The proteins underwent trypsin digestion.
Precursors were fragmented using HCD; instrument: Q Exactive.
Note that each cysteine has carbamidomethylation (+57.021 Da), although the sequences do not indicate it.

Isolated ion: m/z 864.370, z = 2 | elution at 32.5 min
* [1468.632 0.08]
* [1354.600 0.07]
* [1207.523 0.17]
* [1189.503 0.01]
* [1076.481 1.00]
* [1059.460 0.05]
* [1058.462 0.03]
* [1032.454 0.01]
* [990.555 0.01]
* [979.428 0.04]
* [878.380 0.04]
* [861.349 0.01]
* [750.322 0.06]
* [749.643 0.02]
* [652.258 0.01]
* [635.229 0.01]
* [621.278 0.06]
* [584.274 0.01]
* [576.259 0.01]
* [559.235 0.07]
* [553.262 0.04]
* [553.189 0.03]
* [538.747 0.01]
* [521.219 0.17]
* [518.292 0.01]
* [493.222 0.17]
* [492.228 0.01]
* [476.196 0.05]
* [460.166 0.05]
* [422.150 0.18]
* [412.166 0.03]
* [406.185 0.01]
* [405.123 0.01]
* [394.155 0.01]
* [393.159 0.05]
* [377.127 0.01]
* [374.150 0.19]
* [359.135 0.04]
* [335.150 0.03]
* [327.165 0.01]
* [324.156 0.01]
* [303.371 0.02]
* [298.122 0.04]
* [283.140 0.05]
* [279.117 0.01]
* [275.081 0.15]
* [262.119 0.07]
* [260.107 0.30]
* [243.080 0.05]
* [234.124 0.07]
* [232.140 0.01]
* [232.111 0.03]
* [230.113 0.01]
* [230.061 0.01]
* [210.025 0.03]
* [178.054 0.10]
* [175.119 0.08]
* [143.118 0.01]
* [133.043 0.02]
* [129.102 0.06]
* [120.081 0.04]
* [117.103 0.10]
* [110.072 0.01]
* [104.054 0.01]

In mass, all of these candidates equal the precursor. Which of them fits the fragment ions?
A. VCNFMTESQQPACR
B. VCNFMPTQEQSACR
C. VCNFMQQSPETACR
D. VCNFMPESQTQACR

B - VCNFMPTQEQSACR.

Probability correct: 99%
Ion assignments:
imm(M)	104.054
imm(F)	120.081
imm(C(cam))	133.043
y1	175.119
int(TQ)	230.113
a2	232.111
int(NF-28)	234.124
b2	260.107
int(NF)	262.119
int(CN)	275.081
int(FM)	279.117
int(PTQ)	327.165
y2	335.150
b3	374.150
int(NFM)	393.159
y3	406.185
int(CNF)	422.150
y4-17	476.196
y4	493.222
b4	521.219
y9(2+)	538.747
int(CNFM)	553.189
y5	621.278
b5-17	635.229
b5	652.258
y6	750.322
y7-17	861.349
y7	878.380
y8	979.428
y9-18	1058.462
y9-17	1059.460
y9	1076.481
y10-18	1189.503
y10	1207.523
y11	1354.600
y12	1468.632